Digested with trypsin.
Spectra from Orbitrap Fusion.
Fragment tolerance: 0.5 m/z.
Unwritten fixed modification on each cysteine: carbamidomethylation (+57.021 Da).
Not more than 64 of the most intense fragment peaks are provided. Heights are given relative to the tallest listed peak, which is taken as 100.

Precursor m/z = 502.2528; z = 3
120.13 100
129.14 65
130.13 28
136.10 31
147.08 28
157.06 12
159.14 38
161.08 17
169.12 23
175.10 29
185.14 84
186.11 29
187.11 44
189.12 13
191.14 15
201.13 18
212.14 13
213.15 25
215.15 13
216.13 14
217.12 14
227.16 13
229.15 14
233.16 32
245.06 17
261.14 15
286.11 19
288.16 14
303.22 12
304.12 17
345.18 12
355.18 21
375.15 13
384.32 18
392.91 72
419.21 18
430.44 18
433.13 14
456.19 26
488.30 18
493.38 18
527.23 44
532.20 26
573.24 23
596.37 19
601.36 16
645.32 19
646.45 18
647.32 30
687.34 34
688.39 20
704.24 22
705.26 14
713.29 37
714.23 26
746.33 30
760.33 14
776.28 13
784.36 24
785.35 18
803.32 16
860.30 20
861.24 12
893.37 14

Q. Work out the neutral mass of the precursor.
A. Taking the proton mass 1.00728 off the m/z and then multiplying by 3 gives 1503.737 Da.

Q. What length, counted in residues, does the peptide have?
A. Length: 13 residues.

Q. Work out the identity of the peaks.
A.
- 120.13: imm F
- 129.14: y1-18
- 147.08: y1
- 159.14: imm W
- 185.14: a2
- 213.15: b2
- 286.11: a3
- 355.18: y3
- 456.19: y4
- 527.23: y5
- 596.37: y10^2
- 645.32: b6
- 713.29: y6
- 860.30: y7
- 861.24: y7 M+1

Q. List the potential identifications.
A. VLTSDEFWATHAK
Chance of being right: 99%
Alternative assignments: none in contention

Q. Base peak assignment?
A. The signal at m/z 120.13 corresponds to imm F, namely the immonium ion of phenylalanine.

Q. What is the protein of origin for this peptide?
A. General transcription factor IIH subunit 1 (Tfb1, Q960E8, Drosophila melanogaster), residues 139 to 151.

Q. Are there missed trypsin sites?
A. No missed sites.

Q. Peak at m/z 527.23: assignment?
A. m/z 527.23 = y5; the last 5 residues (ATHAK), charge 1+.